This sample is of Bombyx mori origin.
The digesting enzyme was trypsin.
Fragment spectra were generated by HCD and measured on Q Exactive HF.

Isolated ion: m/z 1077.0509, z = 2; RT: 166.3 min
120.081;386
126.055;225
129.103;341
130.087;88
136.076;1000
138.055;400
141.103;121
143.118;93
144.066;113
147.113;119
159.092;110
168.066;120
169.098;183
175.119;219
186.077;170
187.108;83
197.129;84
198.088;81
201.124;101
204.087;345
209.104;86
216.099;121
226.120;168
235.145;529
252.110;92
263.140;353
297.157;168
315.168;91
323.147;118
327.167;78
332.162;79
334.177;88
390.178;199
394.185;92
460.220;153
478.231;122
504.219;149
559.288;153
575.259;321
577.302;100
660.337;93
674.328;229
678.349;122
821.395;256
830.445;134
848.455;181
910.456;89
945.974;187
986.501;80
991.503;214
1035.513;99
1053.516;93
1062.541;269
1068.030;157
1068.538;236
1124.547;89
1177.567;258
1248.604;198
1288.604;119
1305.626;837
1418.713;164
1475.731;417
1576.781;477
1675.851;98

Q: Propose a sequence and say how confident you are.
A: YVAGSVTGLGADAGLFVANHAY
Match probability: 99%

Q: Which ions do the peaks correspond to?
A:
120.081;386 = F immonium
126.055;225 = n/a
129.103;341 = n/a
130.087;88 = n/a
136.076;1000 = Y immonium
138.055;400 = n/a
141.103;121 = n/a
143.118;93 = n/a
144.066;113 = n/a
147.113;119 = n/a
159.092;110 = n/a
168.066;120 = n/a
169.098;183 = int SV-H2O
175.119;219 = n/a
186.077;170 = n/a
187.108;83 = int SV
197.129;84 = n/a
198.088;81 = int AGS-H2O
201.124;101 = int VT
204.087;345 = n/a
209.104;86 = int HA
216.099;121 = int AGS
226.120;168 = n/a
235.145;529 = a_2
252.110;92 = int NH
263.140;353 = b_2
297.157;168 = n/a
315.168;91 = int VAGS
323.147;118 = int ANH
327.167;78 = n/a
332.162;79 = n/a
334.177;88 = b_3
390.178;199 = y_3
394.185;92 = int ANHA
460.220;153 = b_5-H2O
478.231;122 = b_5
504.219;149 = y_4
559.288;153 = b_6-H2O
575.259;321 = y_5
577.302;100 = b_6
660.337;93 = b_7-H2O
674.328;229 = y_6
678.349;122 = b_7
821.395;256 = y_7
830.445;134 = b_9-H2O
848.455;181 = b_9
910.456;89 = y_19++
945.974;187 = y_20++
986.501;80 = b_21++
991.503;214 = y_9
1035.513;99 = n/a
1053.516;93 = n/a
1062.541;269 = y_10
1068.030;157 = parent-H2O++
1068.538;236 = parent-H2O++ isotope
1124.547;89 = n/a
1177.567;258 = y_11
1248.604;198 = y_12
1288.604;119 = y_13-NH3
1305.626;837 = y_13
1418.713;164 = y_14
1475.731;417 = y_15
1576.781;477 = y_16
1675.851;98 = y_17

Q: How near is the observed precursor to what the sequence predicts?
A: m/z (calc) = 1077.0367; error = +13.2 ppm.

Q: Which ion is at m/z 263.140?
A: For m/z 263.140, the assignment is b_2: the first 2 residues (YV), charge 1+.

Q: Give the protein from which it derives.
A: Fructose-bisphosphate aldolase (778467, A0A8R2DMD5), residues 396 to 417.